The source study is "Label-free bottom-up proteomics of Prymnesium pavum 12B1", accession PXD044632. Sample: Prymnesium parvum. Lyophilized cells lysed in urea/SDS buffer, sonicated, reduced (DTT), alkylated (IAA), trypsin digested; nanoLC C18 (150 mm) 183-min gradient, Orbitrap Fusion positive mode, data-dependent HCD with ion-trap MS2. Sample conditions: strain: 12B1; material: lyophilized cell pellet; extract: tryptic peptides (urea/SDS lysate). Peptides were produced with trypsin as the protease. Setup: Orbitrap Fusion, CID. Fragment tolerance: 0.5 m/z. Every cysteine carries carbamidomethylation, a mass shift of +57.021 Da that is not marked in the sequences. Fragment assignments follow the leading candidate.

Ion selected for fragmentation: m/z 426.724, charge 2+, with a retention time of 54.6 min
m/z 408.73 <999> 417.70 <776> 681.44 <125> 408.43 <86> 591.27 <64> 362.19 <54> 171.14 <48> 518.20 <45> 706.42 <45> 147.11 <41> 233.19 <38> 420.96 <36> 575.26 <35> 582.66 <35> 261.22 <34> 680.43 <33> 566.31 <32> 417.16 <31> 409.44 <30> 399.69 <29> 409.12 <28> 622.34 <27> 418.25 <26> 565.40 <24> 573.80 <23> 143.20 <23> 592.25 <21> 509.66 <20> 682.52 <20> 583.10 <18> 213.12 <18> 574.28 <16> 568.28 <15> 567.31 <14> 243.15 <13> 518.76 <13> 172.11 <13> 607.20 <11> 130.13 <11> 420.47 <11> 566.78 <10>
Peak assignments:
m/z 147.11: y1+
m/z 565.40: y5+
m/z 622.34: y6+
m/z 362.19: y7++
m/z 518.20: b5-H2O+
m/z 417.70: precursor-H2O++
Top hit: (ac)-STGTFAVK (confidence 0.98)
Formula: C38H61N9O13; Theoretical neutral mass: 851.4389 Da; Explained intensity: 32%; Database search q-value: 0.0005; From protein: pyridoxal 5'-phosphate synthase (glutamine hydrolyzing) (AB1Y20_006177, A0AB34J3T8); Observed mass: 851.433 Da; Order taken from the database: T4-V7